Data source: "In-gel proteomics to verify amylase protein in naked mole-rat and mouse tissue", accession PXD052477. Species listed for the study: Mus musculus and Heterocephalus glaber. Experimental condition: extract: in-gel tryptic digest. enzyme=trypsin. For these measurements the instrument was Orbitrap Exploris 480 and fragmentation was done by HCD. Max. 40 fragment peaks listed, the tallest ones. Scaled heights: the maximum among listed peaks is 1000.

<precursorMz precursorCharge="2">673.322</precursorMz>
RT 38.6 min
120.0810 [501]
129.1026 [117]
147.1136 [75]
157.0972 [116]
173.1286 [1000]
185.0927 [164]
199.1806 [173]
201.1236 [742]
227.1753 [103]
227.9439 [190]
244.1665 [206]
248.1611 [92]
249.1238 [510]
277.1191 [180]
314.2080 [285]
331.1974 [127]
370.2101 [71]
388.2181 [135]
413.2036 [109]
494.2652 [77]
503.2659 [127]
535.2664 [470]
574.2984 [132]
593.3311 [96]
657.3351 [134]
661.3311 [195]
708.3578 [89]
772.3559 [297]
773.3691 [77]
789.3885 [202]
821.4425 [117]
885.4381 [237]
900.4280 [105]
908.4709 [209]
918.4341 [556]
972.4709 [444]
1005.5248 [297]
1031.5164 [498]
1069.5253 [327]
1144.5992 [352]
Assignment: FEPSLDYM(+15.99)VTK
Match confidence: secure, 99%
Elemental formula: C61H92N12O20S | Matched intensity: 45% | Neutral mass: 1344.629 Da
Annotation:
120.08	immonium F
129.10	y1-H2O
147.11	y1
248.16	y2
249.12	a2
277.12	b2
413.20	int. PSLD
494.27	y4
503.27	y9-CH4SO^2
535.27	y9^2
593.33	y5-CH4SO
657.34	y5
708.36	y6-CH4SO
772.36	y6
821.44	y7-CH4SO
885.44	y7
908.47	y8-CH4SO
972.47	y8
1005.52	y9-CH4SO
1069.53	y9